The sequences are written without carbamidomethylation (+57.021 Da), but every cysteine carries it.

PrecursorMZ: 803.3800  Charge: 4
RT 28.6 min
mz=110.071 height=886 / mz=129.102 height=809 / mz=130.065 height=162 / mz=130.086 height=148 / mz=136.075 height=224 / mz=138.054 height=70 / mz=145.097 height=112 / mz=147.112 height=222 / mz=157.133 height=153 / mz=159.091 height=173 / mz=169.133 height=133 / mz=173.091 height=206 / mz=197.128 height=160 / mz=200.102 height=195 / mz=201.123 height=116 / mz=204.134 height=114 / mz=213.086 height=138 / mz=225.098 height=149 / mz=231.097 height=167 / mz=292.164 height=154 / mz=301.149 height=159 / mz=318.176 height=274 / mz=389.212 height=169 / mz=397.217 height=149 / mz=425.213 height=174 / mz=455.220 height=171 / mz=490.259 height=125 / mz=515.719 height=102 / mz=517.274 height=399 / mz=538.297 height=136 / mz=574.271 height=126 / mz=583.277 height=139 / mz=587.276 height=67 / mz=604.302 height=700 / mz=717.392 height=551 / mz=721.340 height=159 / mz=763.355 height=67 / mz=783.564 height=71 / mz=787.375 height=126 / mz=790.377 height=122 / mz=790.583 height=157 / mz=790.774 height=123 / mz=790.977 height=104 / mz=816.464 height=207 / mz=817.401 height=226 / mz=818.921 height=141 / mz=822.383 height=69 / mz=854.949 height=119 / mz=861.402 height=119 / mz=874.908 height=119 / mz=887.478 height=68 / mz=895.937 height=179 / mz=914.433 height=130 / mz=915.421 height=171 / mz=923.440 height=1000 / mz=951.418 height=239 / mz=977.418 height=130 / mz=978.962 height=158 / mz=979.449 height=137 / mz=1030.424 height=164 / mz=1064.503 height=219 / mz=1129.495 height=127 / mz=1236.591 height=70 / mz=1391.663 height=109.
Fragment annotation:
147.112 y1 +K
204.134 y2 +G
318.176 y3 +N
389.212 y4 +A
517.274 y6 +GA
604.302 y7 +S
717.392 y8 +L
816.464 y9 +V
887.478 y10 +A
1391.663 y14
817.401 y17++ +GGK
874.908 y18++ +D
923.440 y19++ +P
292.164 b2 +YK
721.340 b5 +NWE
822.383 b6 +T
951.418 b7 +E
1064.503 b8 +I
583.277 b9++ +T
1236.591 b10 +A
129.102 y1-H2O
130.086 y1-NH3
301.149 y3-NH3
587.276 y7-NH3
914.433 y19-H2O++
978.962 y20-H2O++
979.449 y20-NH3++
574.271 b4-H2O
145.097 int TA-CO
173.091 int TA
200.102 int GAA
201.123 int LS
213.086 int PD
231.097 int ET
136.075 Imm-Y
159.091 Imm-W
Assignment: YKNWETEITAQ[+0.9840]PDGGKTENCAVLSGAANGK (0.75) / YKNWETEITAQPDGGKTENCAVLSGAANGK at M+1 (0.20)
Protein: Tetranectin (CLEC3B, P05452) | Species: Homo sapiens | Neutral mass: 3209.491 Da

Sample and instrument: Organism: Homo sapiens. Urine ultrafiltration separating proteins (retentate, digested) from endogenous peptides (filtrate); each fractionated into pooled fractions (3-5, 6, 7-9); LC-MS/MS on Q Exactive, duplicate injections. Conditions of this sample: material: urine; clinical group: healthy; extract: protein fraction (ultrafiltration retentate, digested); fraction: fraction 7-9; method: LC-MS/MS, Q Exactive. Ion dissociation was performed by HCD.